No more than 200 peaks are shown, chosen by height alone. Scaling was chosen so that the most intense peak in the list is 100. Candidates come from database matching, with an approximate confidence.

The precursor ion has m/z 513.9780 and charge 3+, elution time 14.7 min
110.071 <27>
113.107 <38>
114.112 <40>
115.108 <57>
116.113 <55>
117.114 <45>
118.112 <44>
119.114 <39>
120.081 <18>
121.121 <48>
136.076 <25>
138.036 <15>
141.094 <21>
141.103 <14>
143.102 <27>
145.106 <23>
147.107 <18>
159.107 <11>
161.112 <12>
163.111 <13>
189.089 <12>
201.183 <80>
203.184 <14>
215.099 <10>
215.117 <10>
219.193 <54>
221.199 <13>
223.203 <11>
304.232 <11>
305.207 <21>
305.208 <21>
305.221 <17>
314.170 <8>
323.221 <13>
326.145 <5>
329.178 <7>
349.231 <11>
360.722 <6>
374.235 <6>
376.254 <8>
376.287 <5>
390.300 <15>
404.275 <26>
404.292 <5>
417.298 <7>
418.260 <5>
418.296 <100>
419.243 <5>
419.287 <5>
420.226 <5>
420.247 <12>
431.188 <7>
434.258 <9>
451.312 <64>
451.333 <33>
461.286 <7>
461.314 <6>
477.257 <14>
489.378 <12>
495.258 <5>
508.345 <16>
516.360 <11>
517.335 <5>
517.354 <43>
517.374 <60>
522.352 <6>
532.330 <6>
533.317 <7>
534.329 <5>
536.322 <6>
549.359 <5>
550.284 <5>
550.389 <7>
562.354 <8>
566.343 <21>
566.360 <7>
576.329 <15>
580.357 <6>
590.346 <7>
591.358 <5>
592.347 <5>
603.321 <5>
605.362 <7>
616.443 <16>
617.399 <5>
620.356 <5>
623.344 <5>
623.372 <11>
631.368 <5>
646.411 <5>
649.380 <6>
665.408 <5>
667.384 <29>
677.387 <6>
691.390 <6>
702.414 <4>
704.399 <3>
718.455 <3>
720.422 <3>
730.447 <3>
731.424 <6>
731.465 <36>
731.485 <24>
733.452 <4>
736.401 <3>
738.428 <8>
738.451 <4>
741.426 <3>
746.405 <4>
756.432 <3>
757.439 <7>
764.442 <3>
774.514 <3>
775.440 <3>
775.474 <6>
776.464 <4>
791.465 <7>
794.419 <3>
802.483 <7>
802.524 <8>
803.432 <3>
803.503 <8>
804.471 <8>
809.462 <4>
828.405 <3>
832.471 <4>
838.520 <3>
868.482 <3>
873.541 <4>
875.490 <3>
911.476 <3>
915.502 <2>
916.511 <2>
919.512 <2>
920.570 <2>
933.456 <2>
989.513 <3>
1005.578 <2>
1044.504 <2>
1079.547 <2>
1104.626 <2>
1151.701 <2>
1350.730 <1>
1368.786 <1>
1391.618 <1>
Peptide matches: {"(itraq8)-LVVDAATDK(itraq8)": "99%"}
Modifications: an iTRAQ 8-plex tag on the N-terminus and an iTRAQ 8-plex tag on K9
Elemental formula: C54[13C]14H118N16[15N]2O21
Theoretical neutral mass: 1538.9129 Da
Error: -0.5 ppm
Bonds covered: 8 of 8
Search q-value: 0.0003
Observed mass: 1538.912 Da
Order taken from the database: none
Marked peaks: b1+ at 418.296, y1+ at 451.312, b2+ at 517.374, reporter ion at 115.108, reporter ion at 116.113, reporter ion at 121.121, reporter ion at 117.114, reporter ion at 118.112, reporter ion at 114.112, reporter ion at 119.114, reporter ion at 113.107, b4+ at 731.465, y3+ at 667.384, y2+ at 566.343, b3+ at 616.443, a1+ at 390.300, a2+ at 489.378, internal VVD at 314.170, y4+ at 738.428, y5-H2O+ at 791.465, b5+ at 802.483, y3-H2O+ at 649.380, y5+ at 809.462, b6+ at 873.541, y4-H2O+ at 720.422, y8-H2O+ at 1104.626

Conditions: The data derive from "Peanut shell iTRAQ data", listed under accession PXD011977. Taxonomy: Arachis hypogaea. Sample details: run type: fraction series; material: shell; extract: high-pH reversed-phase peptide fraction; itraq channels: mixed treatment conditions. The digestion used trypsin. Source instrument: TripleTOF 5600.